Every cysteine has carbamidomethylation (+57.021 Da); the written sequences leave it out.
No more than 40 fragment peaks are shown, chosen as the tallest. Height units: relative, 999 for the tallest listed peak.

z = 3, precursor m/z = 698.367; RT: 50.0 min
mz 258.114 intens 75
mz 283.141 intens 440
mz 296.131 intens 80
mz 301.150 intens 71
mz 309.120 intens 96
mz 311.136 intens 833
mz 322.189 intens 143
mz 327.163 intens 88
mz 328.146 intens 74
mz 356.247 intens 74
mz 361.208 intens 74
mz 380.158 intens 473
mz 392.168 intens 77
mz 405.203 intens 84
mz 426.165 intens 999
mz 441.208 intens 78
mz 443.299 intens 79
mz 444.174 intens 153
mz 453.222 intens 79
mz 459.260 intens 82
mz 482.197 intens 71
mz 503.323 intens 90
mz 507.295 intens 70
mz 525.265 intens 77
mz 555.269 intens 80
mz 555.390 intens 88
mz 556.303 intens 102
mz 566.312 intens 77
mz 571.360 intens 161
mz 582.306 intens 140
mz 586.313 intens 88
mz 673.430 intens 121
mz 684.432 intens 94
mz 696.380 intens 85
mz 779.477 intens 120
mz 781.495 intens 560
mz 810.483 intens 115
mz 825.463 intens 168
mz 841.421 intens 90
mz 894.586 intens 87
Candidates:
  EGAADPTFLYFAHGLKEVK	weak
Neutral mass: 2092.079 Da
Fragment ions: y4 = 503.32 | y6 = 673.43 | y7 = 810.48 | y14++ = 825.46 | b3 = 258.11 | b5 = 444.17 | b4-H2O = 311.14 | b5-H2O = 426.17

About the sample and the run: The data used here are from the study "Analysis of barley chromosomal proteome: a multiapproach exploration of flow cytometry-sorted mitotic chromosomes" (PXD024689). Sample origin: Hordeum vulgare. Recorded for this sample: strain: Morex. The sample was digested using trypsin. Which instrument? maXis.